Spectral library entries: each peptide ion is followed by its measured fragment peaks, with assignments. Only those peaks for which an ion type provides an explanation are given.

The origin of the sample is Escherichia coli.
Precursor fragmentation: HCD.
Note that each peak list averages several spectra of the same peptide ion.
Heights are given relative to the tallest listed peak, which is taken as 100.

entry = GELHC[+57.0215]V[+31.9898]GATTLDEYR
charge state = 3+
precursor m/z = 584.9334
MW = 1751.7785
│ m/z │ Relative │ ion │
│ 1040.438 │ 5 │ b10-H2O │
│ 939.382 │ 11 │ b9-H2O │
│ 897.433 │ 13 │ y7 │
│ 856.349 │ 17 │ b8 │
│ 796.381 │ 36 │ y6 │
│ 695.336 │ 67 │ y5 │
│ 582.252 │ 100 │ y4 │
│ 467.223 │ 40 │ y3 │
│ 437.213 │ 12 │ b4 │
│ 431.209 │ 12 │ internal TTLD │
│ 338.182 │ 48 │ y2 │
│ 321.155 │ 11 │ y2-NH3 │
│ 251.149 │ 10 │ internal LH │
│ 215.139 │ 12 │ internal TL │
│ 187.144 │ 18 │ internal TL-CO │
│ 187.071 │ 11 │ b2 │
│ 175.119 │ 29 │ y1 │
│ 159.076 │ 9 │ a2 │
│ 158.092 │ 10 │ y1-NH3 │
│ 136.076 │ 20 │ imm. Y │
$$$$
Assignment confidence: confident

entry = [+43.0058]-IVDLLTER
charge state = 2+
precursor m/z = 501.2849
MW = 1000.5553
│ m/z │ Relative │ ion │
│ 845.479 │ 25 │ y7 │
│ 746.410 │ 42 │ y6 │
│ 729.391 │ 2 │ y6-H2O iso1 │
│ 728.400 │ 2 │ y6-H2O │
│ 631.383 │ 25 │ y5 │
│ 518.297 │ 23 │ y4 │
│ 484.279 │ 2 │ b4 │
│ 405.212 │ 17 │ y3 │
│ 388.186 │ 4 │ y3-NH3 │
│ 371.196 │ 11 │ b3 │
│ 342.204 │ 1 │ internal DLL │
│ 328.189 │ 9 │ internal VDL │
│ 304.164 │ 4 │ y2 │
│ 287.137 │ 2 │ y2-NH3 │
│ 256.168 │ 7 │ b2 │
│ 231.099 │ 2 │ internal TE │
│ 229.120 │ 2 │ internal DL │
│ 215.104 │ 2 │ internal VD │
│ 201.125 │ 2 │ internal DL-CO │
│ 187.109 │ 1 │ internal VD-CO │
│ 175.120 │ 16 │ y1 │
│ 157.099 │ 74 │ b1 │
│ 129.104 │ 100 │ a1 │
│ 86.098 │ 44 │ imm. L/I │
│ 72.082 │ 13 │ imm. V │
$$$$
Assignment confidence: confident

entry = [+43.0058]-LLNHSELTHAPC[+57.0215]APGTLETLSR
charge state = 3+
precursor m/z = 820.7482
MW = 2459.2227
│ m/z │ Relative │ ion │
│ 1372.692 │ 9 │ y13 │
│ 1301.651 │ 70 │ y12 │
│ 1204.598 │ 11 │ y11 │
│ 1159.583 │ 11 │ b10 │
│ 1096.031 │ 6 │ y20++ │
│ 1088.550 │ 8 │ b9 │
│ 1044.566 │ 26 │ y10 │
│ 1039.013 │ 7 │ y19++ │
│ 973.530 │ 100 │ y9 │
│ 970.480 │ 11 │ y18++ │
│ 951.488 │ 11 │ b8 │
│ 933.478 │ 20 │ b8-H2O │
│ 923.494 │ 18 │ a8 │
│ 850.441 │ 9 │ b7 │
│ 737.359 │ 6 │ b6 │
│ 708.840 │ 8 │ b12++ │
│ 687.339 │ 12 │ y13++ iso1 │
│ 686.846 │ 9 │ y13++ │
│ 651.329 │ 47 │ y12++ │
│ 605.326 │ 6 │ y5 │
│ 580.296 │ 20 │ b10++ │
│ 544.778 │ 28 │ b9++ │
│ 535.772 │ 12 │ b9-H2O++ │
│ 521.282 │ 6 │ b4 │
│ 514.269 │ 6 │ y10-NH3++ │
│ 487.269 │ 21 │ y9++ │
│ 478.267 │ 6 │ y9-H2O++ │
│ 476.285 │ 10 │ y4 │
│ 329.128 │ 37 │ internal APC[+57.0215] │
│ 270.181 │ 7 │ b2 │
│ 258.090 │ 32 │ internal PC[+57.0215] │
│ 243.133 │ 6 │ internal EL │
│ 230.096 │ 11 │ internal PC[+57.0215]-CO │
│ 215.139 │ 22 │ internal LT │
│ 209.103 │ 6 │ internal HA │
│ 197.128 │ 6 │ internal LT-H2O │
│ 175.119 │ 8 │ y1 │
│ 159.076 │ 8 │ internal GT │
│ 157.097 │ 17 │ b1 │
│ 129.102 │ 25 │ a1 │
│ 110.072 │ 73 │ imm. H │
$$$$
Assignment confidence: confident